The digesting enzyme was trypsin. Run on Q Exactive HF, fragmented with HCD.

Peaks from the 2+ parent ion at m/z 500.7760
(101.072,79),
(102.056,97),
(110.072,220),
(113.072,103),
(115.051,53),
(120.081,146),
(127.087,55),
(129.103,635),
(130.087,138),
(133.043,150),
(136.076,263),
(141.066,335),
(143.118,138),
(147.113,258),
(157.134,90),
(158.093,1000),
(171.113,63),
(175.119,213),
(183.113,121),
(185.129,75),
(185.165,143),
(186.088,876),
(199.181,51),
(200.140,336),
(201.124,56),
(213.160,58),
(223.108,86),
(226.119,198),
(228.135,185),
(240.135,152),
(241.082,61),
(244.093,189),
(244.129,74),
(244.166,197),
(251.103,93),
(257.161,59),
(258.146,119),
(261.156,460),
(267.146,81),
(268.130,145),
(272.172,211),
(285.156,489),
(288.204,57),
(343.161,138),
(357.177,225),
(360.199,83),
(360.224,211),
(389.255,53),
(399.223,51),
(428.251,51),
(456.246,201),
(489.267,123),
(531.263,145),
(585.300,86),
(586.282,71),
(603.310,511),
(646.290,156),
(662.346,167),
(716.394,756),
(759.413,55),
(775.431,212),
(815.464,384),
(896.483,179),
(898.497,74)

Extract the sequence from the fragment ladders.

The precursor, m/z 500.7760 with charge state 2+, has neutral mass 999.537 Da.

Series: y; read from: C-terminus; start: water plus a proton (19.018):
y1 147.113: +128.095 = K
y2 261.156: +114.043 = N
y3 360.224: +99.068 = V
y4 489.267: +129.043 = E
y5 603.310: +114.043 = N
y6 716.394: +113.084 = L/I
y7 815.464: +99.070 = V
From the final y ion to the whole peptide (MH+): 185.08 = tentatively A + N, or G + Q, order unknown

b series, read from the N-terminus, beginning at a proton (1.007):
b2 186.088: +185.081 = tentatively A + N, or G + Q, order unknown
b3 285.156: +99.068 = V

Putting the steps together: <gap 185.081>VLNEVNK. This is not a full sequence. I and L are not distinguished.

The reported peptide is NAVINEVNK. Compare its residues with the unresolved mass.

185.081: NA, 185.080 by calculation
Peptide mass: 999.535 Da (calculated).

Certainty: secure
Assignments:
- y1 +K, 147.113
- y2 +N, 261.156
- y3 +V, 360.224
- y4 +E, 489.267
- y5 +N, 603.310
- y6 +I, 716.394
- y7 +V, 815.464
- b2 +NA, 186.088
- b3 +V, 285.156
- y1-H2O, 129.103
- y1-NH3, 130.087
- y2-NH3, 244.129
- y5-H2O, 585.300
- y5-NH3, 586.282
- b3-H2O, 267.146
- b3-NH3, 268.130
- a2, 158.093
- a3, 257.161
- internal AV-CO, 143.118
- internal AV, 171.113
- internal VI-CO, 185.165
- internal IN-CO, 200.140
- internal VI, 213.160
- internal IN, 228.135
- internal NE, 244.093
- internal NEV, 343.161
- internal INE, 357.177
- internal VINE, 456.246
- E immonium, 102.056